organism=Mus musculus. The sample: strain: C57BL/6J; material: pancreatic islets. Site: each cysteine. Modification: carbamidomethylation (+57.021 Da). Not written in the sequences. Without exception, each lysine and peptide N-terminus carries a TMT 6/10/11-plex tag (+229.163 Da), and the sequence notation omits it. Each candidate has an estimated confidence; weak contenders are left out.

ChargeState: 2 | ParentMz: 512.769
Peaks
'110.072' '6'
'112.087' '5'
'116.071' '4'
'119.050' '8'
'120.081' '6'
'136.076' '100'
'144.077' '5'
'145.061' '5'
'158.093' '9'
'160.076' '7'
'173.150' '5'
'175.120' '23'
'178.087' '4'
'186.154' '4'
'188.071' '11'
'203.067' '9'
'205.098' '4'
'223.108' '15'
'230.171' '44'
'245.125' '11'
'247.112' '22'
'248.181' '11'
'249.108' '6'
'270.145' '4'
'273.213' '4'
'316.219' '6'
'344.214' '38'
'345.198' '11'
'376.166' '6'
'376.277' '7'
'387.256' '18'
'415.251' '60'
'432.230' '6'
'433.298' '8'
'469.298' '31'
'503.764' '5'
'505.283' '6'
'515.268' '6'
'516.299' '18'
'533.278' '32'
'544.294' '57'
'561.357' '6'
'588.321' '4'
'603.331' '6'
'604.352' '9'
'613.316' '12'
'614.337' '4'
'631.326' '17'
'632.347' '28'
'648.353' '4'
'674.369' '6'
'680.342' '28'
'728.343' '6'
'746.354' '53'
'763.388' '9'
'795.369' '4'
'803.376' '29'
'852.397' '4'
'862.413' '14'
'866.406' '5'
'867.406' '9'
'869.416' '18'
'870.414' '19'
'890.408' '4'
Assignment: N[Deamidated]STVMSR [very strong]
Modifications: deamidation on N1
Calculated monoisotopic mass: 1023.5222 Da
Share of listed intensity explained: 31%
Cleavages seen: 6 of 6
Protein: Dipeptidyl peptidase 4 (Dpp4, P28843)
Organism: Mus musculus
Stretches of unproven order: none
Peak identities: y1 at 175.120 | y6 at 680.342 | b1 at 345.198 | b2 at 432.230 | b3 at 533.278 | b4 at 632.347 | b5 at 763.388 | y1-NH3 at 158.093 | y2-NH3 at 245.125 | y3-NH3 at 376.166 | b3-H2O at 515.268 | b4-H2O at 614.337 | b5-NH3 at 746.354 | a3 at 505.283 | a4 at 604.352 | prec-H2O 2+ at 503.764 | R-NH3 immonium at 112.087 | whole tag at 230.171